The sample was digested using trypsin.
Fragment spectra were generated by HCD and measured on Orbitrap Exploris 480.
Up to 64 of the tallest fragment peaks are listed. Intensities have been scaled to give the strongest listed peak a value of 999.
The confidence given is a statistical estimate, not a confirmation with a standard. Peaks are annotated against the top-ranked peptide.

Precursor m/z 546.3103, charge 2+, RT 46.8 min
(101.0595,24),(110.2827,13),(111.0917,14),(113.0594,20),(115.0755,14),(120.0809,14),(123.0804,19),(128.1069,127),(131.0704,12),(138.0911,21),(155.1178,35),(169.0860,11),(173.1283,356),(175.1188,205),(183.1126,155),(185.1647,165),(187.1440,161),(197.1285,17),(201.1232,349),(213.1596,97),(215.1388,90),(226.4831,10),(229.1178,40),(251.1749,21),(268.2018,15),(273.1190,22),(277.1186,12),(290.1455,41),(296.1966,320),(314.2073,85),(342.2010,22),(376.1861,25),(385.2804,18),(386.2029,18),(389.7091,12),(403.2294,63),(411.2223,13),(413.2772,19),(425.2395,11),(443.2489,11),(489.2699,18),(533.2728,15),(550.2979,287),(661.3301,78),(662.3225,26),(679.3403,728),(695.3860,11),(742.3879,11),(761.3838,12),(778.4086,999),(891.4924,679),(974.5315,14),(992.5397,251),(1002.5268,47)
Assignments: 120.0809 (immonium F), 173.1283 (a2), 175.1188 (y1), 183.1126 (b2-H2O), 185.1647 (internal IV-CO), 187.1440 (internal TI-CO), 197.1285 (internal TI-H2O), 201.1232 (b2), 213.1596 (internal IV), 215.1388 (internal TI), 229.1178 (internal VE), 273.1190 (y2-NH3), 277.1186 (internal EF), 290.1455 (y2), 296.1966 (b3-H2O), 314.2073 (b3), 342.2010 (internal IVE), 376.1861 (internal VEF), 385.2804 (a4), 386.2029 (y3-NH3), 389.7091 (y6++), 403.2294 (y3), 413.2772 (b4), 443.2489 (internal TIVE), 489.2699 (internal IVEF), 533.2728 (y4-NH3), 550.2979 (y4), 661.3301 (y5-H2O), 679.3403 (y5), 761.3838 (y6-NH3), 778.4086 (y6), 891.4924 (y7), 974.5315 (y8-H2O), 992.5397 (y8)
Sequence: VTIVEFLDR
Match confidence: 0.99
Theoretical neutral mass: 1090.6023 Da
Mass error: +3.5 ppm
Matched intensity: 92%
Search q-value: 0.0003
Residues the ladder does not order: none